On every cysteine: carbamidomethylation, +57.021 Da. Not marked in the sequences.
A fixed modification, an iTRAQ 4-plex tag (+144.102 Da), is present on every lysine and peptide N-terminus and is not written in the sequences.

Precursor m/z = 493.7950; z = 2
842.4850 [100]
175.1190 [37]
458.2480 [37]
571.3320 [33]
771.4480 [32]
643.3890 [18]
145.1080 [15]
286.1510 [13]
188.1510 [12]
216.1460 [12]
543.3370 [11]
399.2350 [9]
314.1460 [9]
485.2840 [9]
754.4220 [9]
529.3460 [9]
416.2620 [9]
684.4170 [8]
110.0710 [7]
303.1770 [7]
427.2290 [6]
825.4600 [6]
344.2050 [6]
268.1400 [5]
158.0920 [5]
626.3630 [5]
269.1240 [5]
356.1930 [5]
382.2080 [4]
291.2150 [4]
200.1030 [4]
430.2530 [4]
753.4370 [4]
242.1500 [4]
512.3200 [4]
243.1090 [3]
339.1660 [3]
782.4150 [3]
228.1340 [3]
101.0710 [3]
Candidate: AQNLLQR (99%)
Modified residues: only the fixed ones; Elemental formula: C39[13C]3H75N14[15N]O12; Calculated monoisotopic mass: 985.5791 Da; Precursor mass error: -3.7 ppm; Share of listed intensity explained: 66%; Bonds covered: 6 of 6; Taxon: Mus musculus; Order not shown by the fragments: none
Fragment ions: 175.1190 = y1 | 458.2480 = b3 | 571.3320 = b4 | 771.4480 = y6 | 643.3890 = y5 | 145.1080 = cleaved tag | 286.1510 = y2-17 | 188.1510 = a1 | 216.1460 = b1 | 543.3370 = a4 | 399.2350 = y3-17 | 485.2840 = parent-17^2+ | 754.4220 = y6-17 | 529.3460 = y4 | 416.2620 = y3 | 684.4170 = b5 | 303.1770 = y2 | 344.2050 = b2 | 158.0920 = y1-17 | 626.3630 = y5-17 | 356.1930 = internal QNL | 430.2530 = a3 | 242.1500 = internal LQ | 512.3200 = y4-17 | 243.1090 = internal QN | 228.1340 = internal NL | 101.0710 = Q immonium

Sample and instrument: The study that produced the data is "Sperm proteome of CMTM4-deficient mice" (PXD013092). The sample was sourced from Mus musculus. Sample details: material: sperm; itraq mix: Cmtm4 knockout and wild type. Digestion enzyme: trypsin. Mass spectrometer used: Q Exactive.